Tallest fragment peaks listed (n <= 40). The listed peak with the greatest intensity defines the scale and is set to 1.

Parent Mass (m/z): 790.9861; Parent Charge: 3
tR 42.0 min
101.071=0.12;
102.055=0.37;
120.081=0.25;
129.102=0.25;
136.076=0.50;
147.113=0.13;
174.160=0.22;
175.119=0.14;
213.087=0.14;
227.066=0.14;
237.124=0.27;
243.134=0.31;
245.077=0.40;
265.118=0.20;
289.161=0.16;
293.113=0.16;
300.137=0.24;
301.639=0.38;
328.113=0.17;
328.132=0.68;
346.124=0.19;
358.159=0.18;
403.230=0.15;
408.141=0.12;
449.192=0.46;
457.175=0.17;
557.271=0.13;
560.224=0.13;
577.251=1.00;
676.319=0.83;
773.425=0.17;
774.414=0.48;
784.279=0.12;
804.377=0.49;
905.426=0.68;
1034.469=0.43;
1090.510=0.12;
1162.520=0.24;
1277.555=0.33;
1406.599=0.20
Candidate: C(pyrocam)ALEDETYEDGAETQVQC(cam)NR
Confidence: leaning, 70%
Competing matches: another sequence or form (doubtful, 30%)
Neutral mass: 2369.936 Da
Annotated peaks:
101.071=0.12 [immonium Q];
102.055=0.37 [immonium E];
120.081=0.25 [?];
129.102=0.25 [?];
136.076=0.50 [immonium Y];
147.113=0.13 [?];
174.160=0.22 [?];
175.119=0.14 [y1];
213.087=0.14 [?];
227.066=0.14 [internal ED-H2O];
237.124=0.27 [internal TY-CO];
243.134=0.31 [internal LE];
245.077=0.40 [internal ED];
265.118=0.20 [internal TY];
289.161=0.16 [y2];
293.113=0.16 [internal YE];
300.137=0.24 [a3];
301.639=0.38 [?];
328.113=0.17 [internal DET-H2O];
328.132=0.68 [b3];
346.124=0.19 [internal DET];
358.159=0.18 [internal LED];
403.230=0.15 [?];
408.141=0.12 [internal YED];
449.192=0.46 [y3];
457.175=0.17 [b4];
557.271=0.13 [?];
560.224=0.13 [y4-NH3];
577.251=1.00 [y4];
676.319=0.83 [y5];
773.425=0.17 [?];
774.414=0.48 [?];
784.279=0.12 [b7-H2O];
804.377=0.49 [y6];
905.426=0.68 [y7];
1034.469=0.43 [y8];
1090.510=0.12 [?];
1162.520=0.24 [y10];
1277.555=0.33 [y11];
1406.599=0.20 [y12]

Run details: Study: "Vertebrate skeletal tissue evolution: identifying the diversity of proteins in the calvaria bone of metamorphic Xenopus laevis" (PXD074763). Organism(s): Xenopus laevis. The study characterises the protein composition of calvaria (frontoparietal) bone from metamorphic Xenopus laevis tadpoles, to compare variation between sister proteins produced by gene duplication. Bone matrix proteins were extracted sequentially with guanidine (E1) and then EDTA (E2) and analysed by shotgun proteomics. Stage NF60 calvaria cleaned with collagenase/trypsin and dried, chondroitinase-treated, then extracted sequentially with 4 M guanidine (E1) and 0.5 M EDTA (E2). SP3 cleanup and trypsin digestion, reversed-phase nanoLC on UltiMate 3000 with Q Exactive HF-X, HCD. The sample: material: calvaria bone (frontoparietal); time: stage NF60 (metamorphic tadpole). Proteins were cut into peptides with trypsin. Instrument used: Q Exactive HF-X. Fragmentation used: HCD.